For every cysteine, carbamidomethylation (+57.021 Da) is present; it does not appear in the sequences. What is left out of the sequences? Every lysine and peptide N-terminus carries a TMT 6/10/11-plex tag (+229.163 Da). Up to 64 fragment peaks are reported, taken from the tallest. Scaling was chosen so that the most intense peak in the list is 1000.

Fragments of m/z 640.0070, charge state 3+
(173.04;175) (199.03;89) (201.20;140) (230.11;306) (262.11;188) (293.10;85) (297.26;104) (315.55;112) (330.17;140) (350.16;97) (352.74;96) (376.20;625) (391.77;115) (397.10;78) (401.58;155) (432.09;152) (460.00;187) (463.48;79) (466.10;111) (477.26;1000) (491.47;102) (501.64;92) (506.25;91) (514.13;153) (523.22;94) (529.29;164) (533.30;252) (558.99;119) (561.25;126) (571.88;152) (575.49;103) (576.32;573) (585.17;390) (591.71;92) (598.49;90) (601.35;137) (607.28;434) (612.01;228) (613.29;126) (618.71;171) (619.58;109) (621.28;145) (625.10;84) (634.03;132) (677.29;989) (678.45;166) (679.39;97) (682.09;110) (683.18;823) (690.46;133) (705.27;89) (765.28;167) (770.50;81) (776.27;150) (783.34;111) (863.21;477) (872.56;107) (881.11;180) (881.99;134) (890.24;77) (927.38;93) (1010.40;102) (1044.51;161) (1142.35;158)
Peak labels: [(376.20, "y1"), (397.10, "b1"), (432.09, "b7-H2O++"), (477.26, "y2"), (514.13, "b4-H3PO4"), (571.88, "b9++"), (576.32, "y3"), (585.17, "b5-H3PO4"), (607.28, "parent-H3PO4+++"), (618.71, "y9++"), (621.28, "b10++"), (634.03, "parent-H2O+++"), (677.29, "y4"), (678.45, "y4 isotope"), (683.18, "b5"), (776.27, "y5"), (783.34, "b7-H3PO4"), (890.24, "y6"), (1142.35, "b9")]
Proposed sequence: S(+79.97)TGGAPTFNVTVTK
Probability correct: 0.95
Other candidates: ST(+79.97)GGAPTFNVTVTK 0.05
Too few site-determining ions to place the modification firmly.
Chemical formula: C76[13C]8H139N18[15N]2O28P; Calculated mass: 1917.0014 Da; Precursor error: -1.2 ppm; Protein: Profilin-1 (PFN1, P07737); Residues: 92-105; Measured neutral mass: 1916.999 Da; Order not fixed by the main ion series: T2-A5, P6-F8

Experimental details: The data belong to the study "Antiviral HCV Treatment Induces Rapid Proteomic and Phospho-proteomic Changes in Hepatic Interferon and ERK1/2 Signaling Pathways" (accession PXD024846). Sample origin: Homo sapiens. Experimental condition: material: liver biopsy; clinical group: chronic hepatitis C virus infection; treatment: before and after direct-acting antiviral therapy mixed in TMT plex. Instrument: Orbitrap Fusion. Fragment m/z values are accurate only to about 0.5.